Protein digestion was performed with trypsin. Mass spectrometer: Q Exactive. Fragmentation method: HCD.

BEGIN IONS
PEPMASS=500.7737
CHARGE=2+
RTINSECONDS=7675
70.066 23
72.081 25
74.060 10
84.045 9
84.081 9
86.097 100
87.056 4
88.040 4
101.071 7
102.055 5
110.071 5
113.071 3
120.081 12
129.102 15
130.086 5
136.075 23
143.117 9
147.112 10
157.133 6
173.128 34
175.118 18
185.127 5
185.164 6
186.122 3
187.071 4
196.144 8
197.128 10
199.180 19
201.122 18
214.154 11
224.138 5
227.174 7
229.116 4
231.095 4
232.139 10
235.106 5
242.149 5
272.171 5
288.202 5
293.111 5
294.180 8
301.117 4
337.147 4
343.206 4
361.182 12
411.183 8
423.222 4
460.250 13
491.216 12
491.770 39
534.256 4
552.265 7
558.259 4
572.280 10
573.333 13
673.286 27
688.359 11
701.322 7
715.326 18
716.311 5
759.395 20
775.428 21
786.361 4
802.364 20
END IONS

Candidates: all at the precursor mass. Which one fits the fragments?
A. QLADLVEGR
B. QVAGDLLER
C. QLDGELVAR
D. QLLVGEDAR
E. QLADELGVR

Best fit: A

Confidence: high
Identified fragments:
ion	m/z
y1	175.118
y2	232.139
y3	361.182
y4	460.250
y5	573.333
y6	688.359
y7	759.395
b2	242.149
b2-H2O	224.138
b4-NH3	411.183
a1	101.071
a2	214.154
prec-H2O 2+	491.770
immonium V	72.081
immonium E-H2O	84.045
immonium L/I	86.097
immonium D	88.040
immonium E	102.055
Looks chimeric with: TREGNDLYEEFK/3 at m/z 500.90, with y1 147.112, y2 294.180, y3 423.222, y4 552.265, b5 558.259, b6 673.286, y5 715.326